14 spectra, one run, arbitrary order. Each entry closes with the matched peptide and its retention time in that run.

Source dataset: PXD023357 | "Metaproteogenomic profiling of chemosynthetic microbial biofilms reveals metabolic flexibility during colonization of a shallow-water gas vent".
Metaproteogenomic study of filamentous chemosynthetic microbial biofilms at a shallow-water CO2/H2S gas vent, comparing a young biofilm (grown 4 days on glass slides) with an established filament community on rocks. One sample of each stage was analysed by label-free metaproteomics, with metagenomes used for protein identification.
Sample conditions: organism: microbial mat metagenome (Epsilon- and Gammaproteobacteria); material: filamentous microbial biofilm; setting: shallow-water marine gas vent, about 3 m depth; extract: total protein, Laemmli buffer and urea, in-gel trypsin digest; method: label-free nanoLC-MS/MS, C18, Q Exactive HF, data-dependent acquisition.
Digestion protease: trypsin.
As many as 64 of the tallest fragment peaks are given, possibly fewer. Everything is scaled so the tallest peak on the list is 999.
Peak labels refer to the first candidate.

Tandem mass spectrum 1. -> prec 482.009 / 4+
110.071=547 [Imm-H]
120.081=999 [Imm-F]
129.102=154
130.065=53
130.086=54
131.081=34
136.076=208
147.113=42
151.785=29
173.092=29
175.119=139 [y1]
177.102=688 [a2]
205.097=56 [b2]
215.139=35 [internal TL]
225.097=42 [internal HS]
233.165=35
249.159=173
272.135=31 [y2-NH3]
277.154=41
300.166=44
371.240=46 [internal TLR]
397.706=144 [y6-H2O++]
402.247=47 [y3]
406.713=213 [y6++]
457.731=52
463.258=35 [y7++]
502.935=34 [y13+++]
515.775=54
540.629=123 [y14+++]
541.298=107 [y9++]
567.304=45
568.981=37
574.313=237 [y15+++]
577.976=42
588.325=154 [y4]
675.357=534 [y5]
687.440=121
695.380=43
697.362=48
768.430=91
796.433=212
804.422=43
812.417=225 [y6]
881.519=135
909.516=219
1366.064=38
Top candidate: GFTLRPGDGVIHSWLNR
Conf.: secure
Alternatives: none in contention
RT: 125.1 min

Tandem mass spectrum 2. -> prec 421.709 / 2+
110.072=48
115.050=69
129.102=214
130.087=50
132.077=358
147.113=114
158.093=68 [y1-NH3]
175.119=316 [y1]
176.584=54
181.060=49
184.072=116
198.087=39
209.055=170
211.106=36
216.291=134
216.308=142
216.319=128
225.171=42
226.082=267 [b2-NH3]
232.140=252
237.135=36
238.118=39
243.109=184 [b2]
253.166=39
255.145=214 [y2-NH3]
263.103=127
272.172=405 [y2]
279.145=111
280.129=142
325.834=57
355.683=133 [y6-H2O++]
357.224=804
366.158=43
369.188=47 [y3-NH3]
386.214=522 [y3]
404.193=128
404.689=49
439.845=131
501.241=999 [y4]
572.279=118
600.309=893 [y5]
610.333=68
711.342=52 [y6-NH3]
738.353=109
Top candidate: NQVDNPR
Conf.: secure
Alternatives: none in contention
RT: 20.8 min

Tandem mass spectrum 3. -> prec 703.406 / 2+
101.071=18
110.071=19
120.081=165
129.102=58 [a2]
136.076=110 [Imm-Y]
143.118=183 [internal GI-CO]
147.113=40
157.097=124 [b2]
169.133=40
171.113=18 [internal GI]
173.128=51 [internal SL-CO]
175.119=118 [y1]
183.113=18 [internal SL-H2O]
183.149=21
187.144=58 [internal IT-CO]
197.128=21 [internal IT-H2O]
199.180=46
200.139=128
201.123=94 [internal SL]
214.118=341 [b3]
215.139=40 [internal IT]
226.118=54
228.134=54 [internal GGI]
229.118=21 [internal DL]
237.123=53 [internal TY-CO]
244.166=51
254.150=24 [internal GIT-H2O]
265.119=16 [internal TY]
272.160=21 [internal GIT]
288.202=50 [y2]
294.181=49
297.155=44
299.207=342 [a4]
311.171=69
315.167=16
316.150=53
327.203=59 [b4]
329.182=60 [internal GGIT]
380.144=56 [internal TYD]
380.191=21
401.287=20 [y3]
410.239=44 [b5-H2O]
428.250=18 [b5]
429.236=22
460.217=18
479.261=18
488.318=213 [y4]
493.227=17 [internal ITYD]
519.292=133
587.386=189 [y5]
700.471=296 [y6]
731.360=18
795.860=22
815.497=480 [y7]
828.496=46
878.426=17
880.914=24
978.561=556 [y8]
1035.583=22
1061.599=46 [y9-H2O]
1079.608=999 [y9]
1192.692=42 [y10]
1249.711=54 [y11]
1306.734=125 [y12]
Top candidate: VGGITYDLVSLLR
Conf.: secure
Alternatives: none in contention
RT: 149.3 min

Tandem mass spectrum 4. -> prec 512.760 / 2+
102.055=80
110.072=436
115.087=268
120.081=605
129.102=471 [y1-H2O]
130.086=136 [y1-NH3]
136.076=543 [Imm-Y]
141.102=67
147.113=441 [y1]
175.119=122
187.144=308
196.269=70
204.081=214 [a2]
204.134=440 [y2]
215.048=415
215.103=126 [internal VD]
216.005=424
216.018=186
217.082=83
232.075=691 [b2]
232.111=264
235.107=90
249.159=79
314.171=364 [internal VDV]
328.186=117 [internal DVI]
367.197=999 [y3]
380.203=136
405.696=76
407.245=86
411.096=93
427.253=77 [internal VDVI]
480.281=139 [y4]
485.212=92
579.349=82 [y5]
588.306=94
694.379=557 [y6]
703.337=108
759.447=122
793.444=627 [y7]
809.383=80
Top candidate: AC[Carbamidomethyl]VDVIYGK
Conf.: secure
Alternatives: none in contention
RT: 63.7 min

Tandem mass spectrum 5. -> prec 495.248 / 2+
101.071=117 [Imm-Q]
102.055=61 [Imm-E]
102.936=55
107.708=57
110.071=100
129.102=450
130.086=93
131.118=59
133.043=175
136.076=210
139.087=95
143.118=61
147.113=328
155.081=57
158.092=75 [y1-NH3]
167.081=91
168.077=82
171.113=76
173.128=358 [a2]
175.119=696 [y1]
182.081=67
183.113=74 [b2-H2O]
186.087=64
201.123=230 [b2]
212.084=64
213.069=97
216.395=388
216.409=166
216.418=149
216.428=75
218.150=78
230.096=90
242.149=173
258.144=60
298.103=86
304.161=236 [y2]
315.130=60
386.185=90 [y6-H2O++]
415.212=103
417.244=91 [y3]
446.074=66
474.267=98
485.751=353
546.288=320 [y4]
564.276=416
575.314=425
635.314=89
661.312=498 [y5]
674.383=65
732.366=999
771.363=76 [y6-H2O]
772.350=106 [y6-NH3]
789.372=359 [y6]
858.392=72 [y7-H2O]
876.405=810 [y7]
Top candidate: LSQDEIER
Conf.: secure
Alternatives: none in contention
RT: 41.3 min

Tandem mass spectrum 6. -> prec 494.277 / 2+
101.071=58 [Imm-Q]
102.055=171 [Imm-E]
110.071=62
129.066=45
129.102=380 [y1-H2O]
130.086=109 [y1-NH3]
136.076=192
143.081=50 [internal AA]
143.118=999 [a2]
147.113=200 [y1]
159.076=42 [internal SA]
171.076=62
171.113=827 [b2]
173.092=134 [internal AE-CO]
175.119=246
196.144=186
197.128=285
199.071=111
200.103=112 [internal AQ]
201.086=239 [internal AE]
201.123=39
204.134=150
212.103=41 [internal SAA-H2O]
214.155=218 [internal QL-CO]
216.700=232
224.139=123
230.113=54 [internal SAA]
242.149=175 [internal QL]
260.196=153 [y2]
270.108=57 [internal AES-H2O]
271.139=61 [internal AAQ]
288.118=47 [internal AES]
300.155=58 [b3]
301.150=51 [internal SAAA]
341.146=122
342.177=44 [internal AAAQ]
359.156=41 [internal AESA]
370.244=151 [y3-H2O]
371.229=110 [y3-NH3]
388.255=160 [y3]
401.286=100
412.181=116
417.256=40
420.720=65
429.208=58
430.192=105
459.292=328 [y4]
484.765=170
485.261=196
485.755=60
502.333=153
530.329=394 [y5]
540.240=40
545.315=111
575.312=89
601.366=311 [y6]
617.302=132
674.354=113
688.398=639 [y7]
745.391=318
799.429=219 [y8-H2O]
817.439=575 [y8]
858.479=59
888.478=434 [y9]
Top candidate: VAESAAAQLK
Conf.: secure
Alternatives: none in contention
RT: 41.5 min

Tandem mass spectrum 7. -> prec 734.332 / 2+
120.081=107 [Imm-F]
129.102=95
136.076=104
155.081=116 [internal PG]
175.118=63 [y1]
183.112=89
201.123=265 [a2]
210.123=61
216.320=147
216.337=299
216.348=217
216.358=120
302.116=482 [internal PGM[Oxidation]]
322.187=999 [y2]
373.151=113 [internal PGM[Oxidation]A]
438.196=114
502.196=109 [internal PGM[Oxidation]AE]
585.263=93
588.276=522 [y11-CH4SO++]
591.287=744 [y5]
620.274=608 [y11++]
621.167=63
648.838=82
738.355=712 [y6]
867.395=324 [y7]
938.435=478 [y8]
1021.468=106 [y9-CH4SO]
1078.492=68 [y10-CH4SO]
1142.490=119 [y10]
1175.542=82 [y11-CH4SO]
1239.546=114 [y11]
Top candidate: EVPGM[Oxidation]AEFPGDFR
Conf.: secure
Alternatives: none in contention
RT: 101.8 min

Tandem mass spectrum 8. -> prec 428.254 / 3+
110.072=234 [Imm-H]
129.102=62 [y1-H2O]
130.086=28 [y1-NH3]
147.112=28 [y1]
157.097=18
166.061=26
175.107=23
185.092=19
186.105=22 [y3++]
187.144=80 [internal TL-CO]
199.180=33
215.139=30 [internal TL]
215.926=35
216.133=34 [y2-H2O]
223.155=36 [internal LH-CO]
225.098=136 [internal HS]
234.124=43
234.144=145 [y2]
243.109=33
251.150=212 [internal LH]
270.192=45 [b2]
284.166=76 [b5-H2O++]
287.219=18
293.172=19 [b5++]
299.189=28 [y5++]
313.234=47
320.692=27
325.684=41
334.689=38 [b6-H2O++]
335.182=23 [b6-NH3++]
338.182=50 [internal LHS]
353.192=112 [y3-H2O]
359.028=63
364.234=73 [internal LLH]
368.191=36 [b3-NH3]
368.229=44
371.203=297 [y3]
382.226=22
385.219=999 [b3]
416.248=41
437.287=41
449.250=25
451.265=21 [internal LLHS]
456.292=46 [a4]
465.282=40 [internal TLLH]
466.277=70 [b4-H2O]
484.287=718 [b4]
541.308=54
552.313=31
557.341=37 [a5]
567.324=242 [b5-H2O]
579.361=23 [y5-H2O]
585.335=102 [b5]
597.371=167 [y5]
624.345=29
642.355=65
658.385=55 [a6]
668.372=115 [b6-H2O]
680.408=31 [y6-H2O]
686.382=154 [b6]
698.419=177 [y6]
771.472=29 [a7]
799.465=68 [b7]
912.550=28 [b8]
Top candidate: RLDVTTLLHSK
Conf.: secure
Alternatives: none in contention
RT: 91.6 min

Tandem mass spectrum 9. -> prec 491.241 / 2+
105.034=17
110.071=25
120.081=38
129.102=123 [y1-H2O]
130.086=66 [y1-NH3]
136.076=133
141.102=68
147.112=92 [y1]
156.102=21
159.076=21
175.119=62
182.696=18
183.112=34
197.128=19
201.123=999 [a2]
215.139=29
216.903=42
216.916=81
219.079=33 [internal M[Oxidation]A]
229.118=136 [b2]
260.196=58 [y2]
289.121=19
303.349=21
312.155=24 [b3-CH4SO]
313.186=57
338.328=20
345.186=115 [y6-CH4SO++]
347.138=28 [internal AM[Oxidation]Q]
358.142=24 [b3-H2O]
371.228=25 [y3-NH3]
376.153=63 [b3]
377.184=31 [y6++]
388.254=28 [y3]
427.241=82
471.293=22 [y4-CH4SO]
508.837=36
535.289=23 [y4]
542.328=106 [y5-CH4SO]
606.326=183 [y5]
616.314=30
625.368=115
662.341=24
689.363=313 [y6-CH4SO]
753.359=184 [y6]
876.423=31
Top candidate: DIM[Oxidation]AM[Oxidation]QLK
Conf.: secure
Alternatives: none in contention
RT: 44.7 min

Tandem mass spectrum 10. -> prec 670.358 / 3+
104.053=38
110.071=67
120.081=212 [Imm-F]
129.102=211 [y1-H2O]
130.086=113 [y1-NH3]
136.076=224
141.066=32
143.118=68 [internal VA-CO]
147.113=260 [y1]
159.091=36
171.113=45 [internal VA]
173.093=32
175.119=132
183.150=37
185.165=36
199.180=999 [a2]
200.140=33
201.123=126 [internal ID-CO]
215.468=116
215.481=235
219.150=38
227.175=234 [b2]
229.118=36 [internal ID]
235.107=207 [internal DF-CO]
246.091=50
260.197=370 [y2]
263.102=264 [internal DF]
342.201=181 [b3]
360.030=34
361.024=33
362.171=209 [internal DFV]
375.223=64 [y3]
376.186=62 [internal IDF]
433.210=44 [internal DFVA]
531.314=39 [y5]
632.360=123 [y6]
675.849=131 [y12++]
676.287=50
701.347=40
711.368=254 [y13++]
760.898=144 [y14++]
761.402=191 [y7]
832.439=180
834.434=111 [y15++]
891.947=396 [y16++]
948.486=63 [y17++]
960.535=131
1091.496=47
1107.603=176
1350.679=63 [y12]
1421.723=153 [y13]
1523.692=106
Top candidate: IIDFVAAEFKNETGVDIK
Conf.: secure
Alternatives: none in contention
RT: 131.7 min

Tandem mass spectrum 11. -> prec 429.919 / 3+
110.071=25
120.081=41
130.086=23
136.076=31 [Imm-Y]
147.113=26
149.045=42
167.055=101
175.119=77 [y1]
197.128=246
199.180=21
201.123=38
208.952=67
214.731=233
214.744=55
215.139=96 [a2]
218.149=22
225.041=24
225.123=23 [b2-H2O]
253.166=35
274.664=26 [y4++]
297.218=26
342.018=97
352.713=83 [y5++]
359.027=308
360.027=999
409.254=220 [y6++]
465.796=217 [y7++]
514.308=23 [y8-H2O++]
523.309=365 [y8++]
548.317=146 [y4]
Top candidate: ELDLLRPIYR
Conf.: secure
Alternatives: none in contention
RT: 122.2 min

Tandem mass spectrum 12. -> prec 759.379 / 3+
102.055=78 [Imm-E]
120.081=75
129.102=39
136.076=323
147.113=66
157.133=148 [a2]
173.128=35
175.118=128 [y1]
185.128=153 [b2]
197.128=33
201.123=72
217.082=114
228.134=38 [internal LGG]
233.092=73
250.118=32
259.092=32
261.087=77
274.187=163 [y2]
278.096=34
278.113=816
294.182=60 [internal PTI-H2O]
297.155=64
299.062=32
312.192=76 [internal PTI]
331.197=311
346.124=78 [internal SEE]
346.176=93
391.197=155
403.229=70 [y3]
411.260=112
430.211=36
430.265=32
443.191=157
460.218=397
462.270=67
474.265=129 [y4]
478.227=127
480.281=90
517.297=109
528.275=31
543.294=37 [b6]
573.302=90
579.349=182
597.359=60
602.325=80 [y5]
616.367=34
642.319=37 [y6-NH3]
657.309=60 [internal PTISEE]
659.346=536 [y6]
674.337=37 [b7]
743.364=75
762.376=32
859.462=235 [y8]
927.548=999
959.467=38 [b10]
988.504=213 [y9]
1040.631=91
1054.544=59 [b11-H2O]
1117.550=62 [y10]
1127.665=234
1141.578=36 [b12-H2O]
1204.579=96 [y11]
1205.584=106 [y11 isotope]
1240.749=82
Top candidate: ALLGGMMSPTISEEVTGQAEVR
Conf.: secure
Alternatives: none in contention
RT: 133.7 min

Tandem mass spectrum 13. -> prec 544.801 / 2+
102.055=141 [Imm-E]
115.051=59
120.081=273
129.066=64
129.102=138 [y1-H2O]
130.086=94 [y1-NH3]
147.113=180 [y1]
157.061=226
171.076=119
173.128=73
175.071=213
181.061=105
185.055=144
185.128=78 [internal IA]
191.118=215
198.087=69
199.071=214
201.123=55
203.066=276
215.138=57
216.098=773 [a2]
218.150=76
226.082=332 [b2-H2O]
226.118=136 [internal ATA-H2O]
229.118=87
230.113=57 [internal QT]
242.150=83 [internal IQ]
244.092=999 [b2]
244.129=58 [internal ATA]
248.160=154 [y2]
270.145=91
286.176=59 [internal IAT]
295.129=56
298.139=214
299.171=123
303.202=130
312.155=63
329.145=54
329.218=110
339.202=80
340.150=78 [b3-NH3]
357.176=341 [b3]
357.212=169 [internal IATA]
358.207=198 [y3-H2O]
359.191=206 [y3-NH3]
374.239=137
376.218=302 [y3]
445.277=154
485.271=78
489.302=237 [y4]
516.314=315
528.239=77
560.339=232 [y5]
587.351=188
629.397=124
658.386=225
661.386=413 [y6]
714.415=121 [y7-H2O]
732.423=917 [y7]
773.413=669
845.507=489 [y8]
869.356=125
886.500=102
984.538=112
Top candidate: NEIATAIQTK
Conf.: secure
Alternatives: none in contention
Further peaks fit a co-eluting peptide: DSIDAAAAAGVK (2+), giving b2 203.07, y3 303.20, y4 374.24, y5 445.28, y6 516.31, y7 587.35, y8 658.39, y9 773.41, y10 886.50
RT: 55.7 min

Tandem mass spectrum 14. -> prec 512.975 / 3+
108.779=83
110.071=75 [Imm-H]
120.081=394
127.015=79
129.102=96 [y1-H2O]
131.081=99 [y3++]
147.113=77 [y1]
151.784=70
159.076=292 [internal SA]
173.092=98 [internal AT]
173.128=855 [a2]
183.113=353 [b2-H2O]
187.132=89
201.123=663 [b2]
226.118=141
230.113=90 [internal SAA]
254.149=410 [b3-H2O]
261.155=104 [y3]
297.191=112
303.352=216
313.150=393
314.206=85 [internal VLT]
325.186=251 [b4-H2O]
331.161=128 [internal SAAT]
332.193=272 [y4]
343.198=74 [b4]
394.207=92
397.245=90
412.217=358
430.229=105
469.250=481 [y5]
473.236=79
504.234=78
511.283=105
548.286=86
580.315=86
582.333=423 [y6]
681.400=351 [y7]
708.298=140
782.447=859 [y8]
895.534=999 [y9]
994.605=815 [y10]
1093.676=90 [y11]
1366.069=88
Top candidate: ISAATVVLTVLHAGGK
Conf.: secure
Alternatives: none in contention
RT: 144.7 min